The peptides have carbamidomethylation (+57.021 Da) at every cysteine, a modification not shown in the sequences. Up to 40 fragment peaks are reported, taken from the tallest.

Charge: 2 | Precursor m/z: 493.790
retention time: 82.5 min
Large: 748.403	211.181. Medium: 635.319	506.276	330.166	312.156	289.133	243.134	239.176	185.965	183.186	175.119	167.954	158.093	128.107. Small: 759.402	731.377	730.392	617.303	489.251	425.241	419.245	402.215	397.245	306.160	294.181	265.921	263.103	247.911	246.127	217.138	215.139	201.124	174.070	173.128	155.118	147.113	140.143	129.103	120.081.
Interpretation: (+26.02)-LVLESLMR, fairly confident, 85%
Mods: an acetaldehyde adduct on the N-terminus | Theoretical neutral mass: 985.5630 Da | Order taken from the database: L1-V2
Ion assignments: {"211.18": "a2", "748.40": "y6", "506.28": "y4", "175.12": "y1", "239.18": "b2", "635.32": "y5", "289.13": "y2-NH3", "330.17": "LES internal", "312.16": "LES-H2O internal", "243.13": "LE internal", "158.09": "y1-NH3", "402.22": "y3-NH3", "617.30": "y5-H2O", "201.12": "SL internal", "215.14": "LE-CO internal", "306.16": "y2", "731.38": "y6-NH3", "730.39": "y6-H2O", "489.25": "y4-NH3", "419.25": "y3", "173.13": "SL-CO internal"}

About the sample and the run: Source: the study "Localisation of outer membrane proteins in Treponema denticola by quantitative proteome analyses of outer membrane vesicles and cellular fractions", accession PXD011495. Material from Treponema denticola ATCC 35405 was analysed. Conditions of this sample: strain: ATCC 35405. Digestion of the proteins employed trypsin. Spectra were recorded on Q Exactive using HCD fragmentation.